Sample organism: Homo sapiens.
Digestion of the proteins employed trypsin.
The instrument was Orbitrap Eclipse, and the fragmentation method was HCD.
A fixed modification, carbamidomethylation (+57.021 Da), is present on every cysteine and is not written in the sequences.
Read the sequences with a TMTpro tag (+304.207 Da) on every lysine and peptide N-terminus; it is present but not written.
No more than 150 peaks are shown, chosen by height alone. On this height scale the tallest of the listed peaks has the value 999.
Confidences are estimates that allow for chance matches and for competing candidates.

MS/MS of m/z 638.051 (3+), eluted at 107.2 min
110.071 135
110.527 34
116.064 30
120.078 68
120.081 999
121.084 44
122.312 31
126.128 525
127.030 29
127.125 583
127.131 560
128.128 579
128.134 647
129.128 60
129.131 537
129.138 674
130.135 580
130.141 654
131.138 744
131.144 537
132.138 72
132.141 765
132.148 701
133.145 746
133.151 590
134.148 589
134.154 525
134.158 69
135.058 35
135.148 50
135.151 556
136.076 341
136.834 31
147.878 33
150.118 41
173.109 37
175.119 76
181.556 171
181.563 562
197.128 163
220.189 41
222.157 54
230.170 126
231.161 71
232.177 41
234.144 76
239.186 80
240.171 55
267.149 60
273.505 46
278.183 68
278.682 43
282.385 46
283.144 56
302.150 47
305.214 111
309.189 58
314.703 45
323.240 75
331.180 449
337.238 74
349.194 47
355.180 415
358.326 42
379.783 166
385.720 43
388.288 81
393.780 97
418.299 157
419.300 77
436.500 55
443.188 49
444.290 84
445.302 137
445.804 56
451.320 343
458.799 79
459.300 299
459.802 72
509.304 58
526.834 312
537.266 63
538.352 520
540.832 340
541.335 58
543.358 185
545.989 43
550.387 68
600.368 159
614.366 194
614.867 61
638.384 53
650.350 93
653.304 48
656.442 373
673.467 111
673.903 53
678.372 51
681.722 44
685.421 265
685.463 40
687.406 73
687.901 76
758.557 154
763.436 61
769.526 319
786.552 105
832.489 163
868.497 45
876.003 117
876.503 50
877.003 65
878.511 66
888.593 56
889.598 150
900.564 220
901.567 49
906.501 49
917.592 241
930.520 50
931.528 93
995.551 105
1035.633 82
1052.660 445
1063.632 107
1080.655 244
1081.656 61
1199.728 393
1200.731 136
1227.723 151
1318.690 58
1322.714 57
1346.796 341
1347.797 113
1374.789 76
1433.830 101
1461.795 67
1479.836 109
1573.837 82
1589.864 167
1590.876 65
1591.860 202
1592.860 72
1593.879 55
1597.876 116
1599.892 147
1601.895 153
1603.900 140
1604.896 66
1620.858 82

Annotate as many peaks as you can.
120.081: F immonium
121.084: F immonium+i
126.128: tag reporter
127.125: tag reporter
127.131: tag reporter
128.128: tag reporter
128.134: tag reporter
129.128: tag reporter
129.131: tag reporter
129.138: tag reporter
130.135: tag reporter
130.141: tag reporter
131.138: tag reporter
131.144: tag reporter
132.138: tag reporter
132.141: tag reporter
132.148: tag reporter
133.145: tag reporter
133.151: tag reporter
134.148: tag reporter
134.154: tag reporter
134.158: tag reporter
135.148: tag reporter
135.151: tag reporter
136.076: Y immonium
231.161: b(1)²⁺
305.214: whole tag
337.238: b(3)²⁺
393.780: b(4)²⁺
451.320: y(1)
459.300: b(5)²⁺
459.802: b(5)²⁺+i
538.352: y(2)
540.832: b(6)²⁺
541.335: b(6)²⁺+i
543.358: b(2)-NH3
614.366: b(7)²⁺
614.867: b(7)²⁺+i
656.442: b(3)-NH3
673.467: b(3)
685.421: y(3)
687.901: b(8)²⁺
758.557: a(4)
769.526: b(4)-NH3
786.552: b(4)
832.489: y(4)
889.598: a(5)
900.564: b(5)-NH3
901.567: b(5)-NH3+i
917.592: b(5)
995.551: y(5)
1052.660: a(6)
1063.632: b(6)-NH3
1080.655: b(6)
1081.656: b(6)+i
1199.728: a(7)
1200.731: a(7)+i
1227.723: b(7)
1346.796: a(8)
1347.797: a(8)+i
1374.789: b(8)
1433.830: y(9)-H2O

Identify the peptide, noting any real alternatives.
1. RVLIMYFFSK 99%

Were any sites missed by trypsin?
Cleavage did not occur after R1; the total is 1.

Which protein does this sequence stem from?
Nucleoporin NDC1 (NDC1, Q9BTX1), residues 536 to 545.